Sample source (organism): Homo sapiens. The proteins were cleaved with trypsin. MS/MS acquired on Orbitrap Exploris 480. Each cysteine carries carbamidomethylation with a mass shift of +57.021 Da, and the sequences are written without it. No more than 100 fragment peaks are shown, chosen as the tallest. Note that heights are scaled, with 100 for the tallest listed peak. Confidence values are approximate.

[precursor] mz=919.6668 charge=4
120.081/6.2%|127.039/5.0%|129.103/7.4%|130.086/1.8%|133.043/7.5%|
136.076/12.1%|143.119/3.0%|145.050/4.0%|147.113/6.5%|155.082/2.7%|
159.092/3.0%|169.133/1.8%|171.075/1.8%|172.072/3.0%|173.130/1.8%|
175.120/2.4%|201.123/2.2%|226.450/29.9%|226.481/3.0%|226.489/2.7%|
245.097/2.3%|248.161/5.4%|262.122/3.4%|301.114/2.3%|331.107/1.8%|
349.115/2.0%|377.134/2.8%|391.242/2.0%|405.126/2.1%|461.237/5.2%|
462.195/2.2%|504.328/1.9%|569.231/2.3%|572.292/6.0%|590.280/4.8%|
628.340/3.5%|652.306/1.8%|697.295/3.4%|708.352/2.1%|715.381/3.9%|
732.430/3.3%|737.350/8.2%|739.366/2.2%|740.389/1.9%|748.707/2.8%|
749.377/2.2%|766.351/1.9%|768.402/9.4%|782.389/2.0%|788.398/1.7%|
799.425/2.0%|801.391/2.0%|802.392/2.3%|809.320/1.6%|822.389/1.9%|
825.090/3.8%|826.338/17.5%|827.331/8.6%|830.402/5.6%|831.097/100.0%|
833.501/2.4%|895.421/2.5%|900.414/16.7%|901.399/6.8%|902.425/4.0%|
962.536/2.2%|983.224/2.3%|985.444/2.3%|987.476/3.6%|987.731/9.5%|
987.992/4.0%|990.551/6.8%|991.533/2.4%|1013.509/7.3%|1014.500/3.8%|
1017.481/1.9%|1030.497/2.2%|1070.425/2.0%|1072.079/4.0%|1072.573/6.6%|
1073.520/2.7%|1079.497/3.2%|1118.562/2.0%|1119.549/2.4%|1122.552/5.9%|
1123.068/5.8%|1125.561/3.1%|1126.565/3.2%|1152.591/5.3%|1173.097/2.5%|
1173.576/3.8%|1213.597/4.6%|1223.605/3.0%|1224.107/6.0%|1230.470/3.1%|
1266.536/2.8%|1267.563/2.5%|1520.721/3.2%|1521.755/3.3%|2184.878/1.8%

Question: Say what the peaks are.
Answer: y(1) (147.113) | y(4) (461.237) | y(5) (590.280) | y(6) (737.350) | y(7) (900.414) | y(8) (1013.509) | y(9) (1126.565) | y(10) (1213.597) | y(13) (1520.721) | y(19)^2 (1125.561) | y(21)^2 (1223.605) | b(5) (569.231) | b(6) (697.295) | b(7) (826.338) | b(8)^2 (462.195) | b(9) (1070.425) | b(10) (1230.470) | b(17)^2 (985.444) | y(1)-H2O (129.103) | y(1)-NH3 (130.086) | y(12)-H2O^2 (708.352) | b(7)-NH3 (809.320) | b(22)-H2O^2 (1266.536) | internal PM[+15.9949]C (405.126) | F immonium (120.081) | C(cam) immonium (133.043) | Y immonium (136.076) | W immonium (159.092) | y(21)^2 isotope (1224.107)

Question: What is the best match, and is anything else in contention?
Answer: HSQTDQEPM[+15.9949]CPVGMNKLWSGYSLLYFEGQEK (prob. 99%)

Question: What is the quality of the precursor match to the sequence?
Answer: That is an error of -2.7 ppm, since the calculated m/z is 919.6693.

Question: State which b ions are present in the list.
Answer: b5, b6, b7, b8, b9, b10 and b17.

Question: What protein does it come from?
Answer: Collagen alpha-2(IV) chain (COL4A2, P08572), residues 1495 to 1525.